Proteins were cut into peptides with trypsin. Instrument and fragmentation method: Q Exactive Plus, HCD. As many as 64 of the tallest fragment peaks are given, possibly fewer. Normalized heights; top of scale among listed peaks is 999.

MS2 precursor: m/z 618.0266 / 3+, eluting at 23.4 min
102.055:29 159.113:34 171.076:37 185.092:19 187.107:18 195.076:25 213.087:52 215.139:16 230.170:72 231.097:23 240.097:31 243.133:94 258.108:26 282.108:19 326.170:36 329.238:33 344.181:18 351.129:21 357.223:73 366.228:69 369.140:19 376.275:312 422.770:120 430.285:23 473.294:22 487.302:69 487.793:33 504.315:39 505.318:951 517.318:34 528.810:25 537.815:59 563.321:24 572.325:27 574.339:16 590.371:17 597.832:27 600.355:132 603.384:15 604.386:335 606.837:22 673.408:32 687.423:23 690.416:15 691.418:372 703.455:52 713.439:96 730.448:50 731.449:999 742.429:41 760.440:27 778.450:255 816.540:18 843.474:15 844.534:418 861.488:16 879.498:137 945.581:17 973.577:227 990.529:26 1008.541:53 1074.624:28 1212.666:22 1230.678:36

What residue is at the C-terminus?
Lysine (K).

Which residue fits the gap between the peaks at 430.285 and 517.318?
For a gap of 87.033, the match is serine (S), with residue mass 87.032.

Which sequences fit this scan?
#1 (tmt)-VTSTLLETSSVEK(tmt) 99%

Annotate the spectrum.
{"376.275": "y1", "505.318": "y2", "604.386": "y3", "691.418": "y4", "778.450": "y5", "879.498": "y6", "1008.541": "y7", "329.238": "b1", "430.285": "b2", "517.318": "b3", "731.449": "b5", "844.534": "b6", "973.577": "b7", "1074.624": "b8", "487.302": "y2-H2O", "673.408": "y4-H2O", "760.440": "y5-H2O", "861.488": "y6-H2O", "990.529": "y7-H2O", "600.355": "b4-H2O", "713.439": "b5-H2O", "1230.678": "b10-H2O", "703.455": "a5", "816.540": "a6", "945.581": "a7", "159.113": "int SV-CO", "187.107": "int SV", "213.087": "int ET-H2O", "215.139": "int TL", "231.097": "int ET", "243.133": "int LE", "326.170": "int LET-H2O", "344.181": "int LET", "102.055": "Imm-E", "230.170": "tag ion"}